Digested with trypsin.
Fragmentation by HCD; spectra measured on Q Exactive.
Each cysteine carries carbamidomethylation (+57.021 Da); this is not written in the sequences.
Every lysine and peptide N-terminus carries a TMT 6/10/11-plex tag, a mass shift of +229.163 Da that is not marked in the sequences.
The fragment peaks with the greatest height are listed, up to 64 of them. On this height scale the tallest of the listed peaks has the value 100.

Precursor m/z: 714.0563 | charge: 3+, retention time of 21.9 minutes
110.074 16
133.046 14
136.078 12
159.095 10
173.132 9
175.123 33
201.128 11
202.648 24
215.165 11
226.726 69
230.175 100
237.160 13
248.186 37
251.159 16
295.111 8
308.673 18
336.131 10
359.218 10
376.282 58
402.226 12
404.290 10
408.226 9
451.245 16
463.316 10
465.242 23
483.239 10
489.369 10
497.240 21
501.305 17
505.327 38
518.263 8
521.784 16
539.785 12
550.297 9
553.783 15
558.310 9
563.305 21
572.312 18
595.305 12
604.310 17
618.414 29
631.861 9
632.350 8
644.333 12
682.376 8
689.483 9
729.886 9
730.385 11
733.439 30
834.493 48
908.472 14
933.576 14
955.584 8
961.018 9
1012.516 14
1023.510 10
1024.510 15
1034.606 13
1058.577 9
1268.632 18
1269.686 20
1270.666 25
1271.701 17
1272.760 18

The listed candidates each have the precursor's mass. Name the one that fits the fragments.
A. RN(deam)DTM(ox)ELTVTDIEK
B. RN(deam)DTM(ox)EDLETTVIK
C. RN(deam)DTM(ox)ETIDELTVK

RN(deam)DTM(ox)ELTVTDIEK, listed as A. Matching b and y ions: 13 for A, 7 for B and 8 for C.

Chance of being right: 0.99
Identified fragments:
- 376.282: y1+
- 505.327: y2+
- 618.414: y3+
- 733.439: y4+
- 834.493: y5+
- 933.576: y6+
- 1034.606: y7+
- 501.305: b2+
- 251.159: b2++
- 308.673: b3++
- 497.240: b6++
- 553.783: b7++
- 604.310: b8++
- 595.305: b8-H2O++
- 230.175: cleaved tag